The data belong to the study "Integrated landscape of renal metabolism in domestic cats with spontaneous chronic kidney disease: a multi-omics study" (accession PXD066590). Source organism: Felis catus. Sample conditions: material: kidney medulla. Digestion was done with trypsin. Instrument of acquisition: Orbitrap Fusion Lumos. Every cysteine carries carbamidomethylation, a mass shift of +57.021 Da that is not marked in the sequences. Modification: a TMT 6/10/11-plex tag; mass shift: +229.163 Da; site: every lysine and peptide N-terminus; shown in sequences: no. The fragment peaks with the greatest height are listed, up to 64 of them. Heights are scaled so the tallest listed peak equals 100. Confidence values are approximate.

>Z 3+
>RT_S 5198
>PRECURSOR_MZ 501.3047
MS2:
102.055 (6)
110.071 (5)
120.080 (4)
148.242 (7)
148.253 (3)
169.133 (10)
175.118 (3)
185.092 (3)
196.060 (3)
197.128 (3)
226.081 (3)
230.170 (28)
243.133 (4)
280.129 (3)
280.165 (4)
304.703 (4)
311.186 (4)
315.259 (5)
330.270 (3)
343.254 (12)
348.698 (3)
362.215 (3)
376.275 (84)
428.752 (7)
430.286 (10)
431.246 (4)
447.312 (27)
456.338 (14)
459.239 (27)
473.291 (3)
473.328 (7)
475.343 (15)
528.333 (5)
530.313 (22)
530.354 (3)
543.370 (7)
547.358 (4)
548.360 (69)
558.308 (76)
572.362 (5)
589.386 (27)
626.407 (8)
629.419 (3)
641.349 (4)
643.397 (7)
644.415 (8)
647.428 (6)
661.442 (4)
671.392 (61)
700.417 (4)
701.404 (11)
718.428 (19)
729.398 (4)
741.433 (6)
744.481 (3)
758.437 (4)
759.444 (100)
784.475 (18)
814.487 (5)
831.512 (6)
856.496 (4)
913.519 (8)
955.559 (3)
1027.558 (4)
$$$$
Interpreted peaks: 376.275 = y1 +K; 475.343 = y2 +V; 589.386 = y3 +N; 718.428 = y4 +E; 831.512 = y5 +L; 459.239 = b2 +DN; 558.308 = b3 +V; 671.392 = b4 +L; 784.475 = b5 +L; 913.519 = b6 +E; 1027.558 = b7 +N; 572.362 = y3-NH3; 700.417 = y4-H2O; 701.404 = y4-NH3; 814.487 = y5-NH3; 431.246 = a2; 530.313 = a3; 643.397 = a4; 243.133 = LE internal; 102.055 = imm E; 230.170 = intact tag
Likeliest peptide: DNVLLENVK (99%)
Calculated monoisotopic mass: 1500.8917 Da | Intensity explained: 53% | Bond coverage: 7 of 8 | Taxon: Felis catus | Neutral mass: 1500.892 Da
Likely interfering peptide: LLSTDPVTAK/3 at m/z 501.64, with 447.312 = y2; 456.338 = b2; 543.370 = b3; 548.360 = y3; 644.415 = b4; 647.428 = y4; 744.481 = y5; 759.444 = b5; 856.496 = b6; 955.559 = b7